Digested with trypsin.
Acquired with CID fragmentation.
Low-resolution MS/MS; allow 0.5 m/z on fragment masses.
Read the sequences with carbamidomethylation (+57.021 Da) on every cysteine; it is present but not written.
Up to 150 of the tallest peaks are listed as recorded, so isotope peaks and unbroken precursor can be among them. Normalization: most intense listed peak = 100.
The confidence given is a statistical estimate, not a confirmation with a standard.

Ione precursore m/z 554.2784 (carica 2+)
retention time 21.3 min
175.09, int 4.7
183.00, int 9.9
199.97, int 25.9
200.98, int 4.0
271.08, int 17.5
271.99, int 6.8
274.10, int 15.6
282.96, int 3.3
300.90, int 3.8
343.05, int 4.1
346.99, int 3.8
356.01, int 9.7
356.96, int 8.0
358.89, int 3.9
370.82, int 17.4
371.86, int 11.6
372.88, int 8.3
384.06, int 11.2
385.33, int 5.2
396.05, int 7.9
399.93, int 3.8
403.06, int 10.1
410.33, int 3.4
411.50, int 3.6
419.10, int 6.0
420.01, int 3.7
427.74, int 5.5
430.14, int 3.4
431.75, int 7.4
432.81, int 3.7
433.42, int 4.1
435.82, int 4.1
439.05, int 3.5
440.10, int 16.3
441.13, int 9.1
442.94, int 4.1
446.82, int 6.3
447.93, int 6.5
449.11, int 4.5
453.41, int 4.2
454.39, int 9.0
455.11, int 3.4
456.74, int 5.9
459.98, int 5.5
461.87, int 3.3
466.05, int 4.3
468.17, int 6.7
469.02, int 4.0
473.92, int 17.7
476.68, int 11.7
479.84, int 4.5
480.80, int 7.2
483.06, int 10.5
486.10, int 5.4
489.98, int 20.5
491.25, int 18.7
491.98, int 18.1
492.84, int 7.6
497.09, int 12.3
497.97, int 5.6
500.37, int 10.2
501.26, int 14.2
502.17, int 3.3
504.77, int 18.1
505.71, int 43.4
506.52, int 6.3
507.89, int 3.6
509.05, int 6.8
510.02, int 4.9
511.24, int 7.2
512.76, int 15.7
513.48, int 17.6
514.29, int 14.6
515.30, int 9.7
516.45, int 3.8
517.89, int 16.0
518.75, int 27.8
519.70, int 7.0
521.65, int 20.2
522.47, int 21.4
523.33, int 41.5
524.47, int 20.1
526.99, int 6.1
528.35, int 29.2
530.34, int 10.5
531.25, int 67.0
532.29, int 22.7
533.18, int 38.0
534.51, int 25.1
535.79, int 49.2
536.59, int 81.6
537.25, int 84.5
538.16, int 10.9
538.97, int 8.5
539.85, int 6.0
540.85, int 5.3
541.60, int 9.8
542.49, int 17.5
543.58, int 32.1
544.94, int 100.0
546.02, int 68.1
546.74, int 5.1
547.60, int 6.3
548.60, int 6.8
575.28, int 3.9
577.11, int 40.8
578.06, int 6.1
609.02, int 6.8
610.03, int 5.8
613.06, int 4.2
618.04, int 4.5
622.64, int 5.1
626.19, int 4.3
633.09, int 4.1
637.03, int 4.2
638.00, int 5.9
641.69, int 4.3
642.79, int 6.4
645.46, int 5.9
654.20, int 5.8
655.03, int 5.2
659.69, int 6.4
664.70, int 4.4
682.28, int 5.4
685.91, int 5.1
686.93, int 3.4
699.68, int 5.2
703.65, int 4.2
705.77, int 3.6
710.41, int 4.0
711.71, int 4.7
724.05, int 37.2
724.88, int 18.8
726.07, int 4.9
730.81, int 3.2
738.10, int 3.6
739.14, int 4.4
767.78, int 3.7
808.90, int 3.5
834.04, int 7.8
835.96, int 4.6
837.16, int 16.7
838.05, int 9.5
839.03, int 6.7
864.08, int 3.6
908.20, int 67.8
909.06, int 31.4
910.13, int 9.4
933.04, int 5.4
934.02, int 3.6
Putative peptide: AQALM[Oxidation]SSEVR
ID confidence: secure
Modifications: oxidation on M5; Chemical formula: C44H78N14O17S; Error: +2.9 ppm; Explained intensity: 30%; Observed mass: 1106.542 Da; Residues the ladder does not order: V9-R10
Assigned peaks: 274.10 (y2), 403.06 (y3), 489.98 (y4), 577.11 (y5), 724.05 (y6), 837.16 (y7), 908.20 (y8), 518.75 (y9++), 199.97 (b2), 271.08 (b3), 384.06 (b4), 531.25 (b5), 618.04 (b6), 183.00 (b2-NH3), 356.01 (a4), 544.94 (precursor-H2O++), 532.29 (b5 isotope), 578.06 (y5 isotope), 724.88 (y6 isotope), 838.05 (y7 isotope), 909.06 (y8 isotope)